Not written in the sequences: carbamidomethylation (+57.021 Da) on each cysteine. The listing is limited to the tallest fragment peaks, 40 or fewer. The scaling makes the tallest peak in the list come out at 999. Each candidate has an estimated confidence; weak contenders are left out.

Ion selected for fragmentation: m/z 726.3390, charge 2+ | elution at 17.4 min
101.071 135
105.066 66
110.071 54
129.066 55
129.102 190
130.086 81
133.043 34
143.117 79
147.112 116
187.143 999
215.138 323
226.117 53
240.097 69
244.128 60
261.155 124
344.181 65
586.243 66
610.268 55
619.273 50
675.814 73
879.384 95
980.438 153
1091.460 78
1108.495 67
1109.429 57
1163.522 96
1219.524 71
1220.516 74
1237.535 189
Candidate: TLEQTGHVSSENK and a sodium ion in place of a proton (+21.982 Da), position not fixed by the fragments - probable, 90%
Measured neutral mass: 1450.663 Da
Assigned peaks: [(101.071, "Imm-Q"), (110.071, "Imm-H"), (129.102, "y1-H2O"), (130.086, "y1-NH3"), (147.112, "y1"), (187.143, "a2"), (215.138, "b2"), (244.128, "y2-NH3"), (261.155, "y2"), (344.181, "b3"), (586.243, "y5"), (610.268, "y11-H2O²⁺"), (619.273, "y11²⁺"), (675.814, "y12²⁺"), (879.384, "y8"), (980.438, "y9"), (1091.460, "y10-NH3"), (1108.495, "y10"), (1219.524, "y11-H2O"), (1220.516, "y11-NH3"), (1237.535, "y11")]

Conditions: The biological material was derived from Equus caballus. Conditions of this sample: material: synovial fluid; extract: ProteoMiner depleted. Proteins were cut into peptides with trypsin. Acquired on Q Exactive.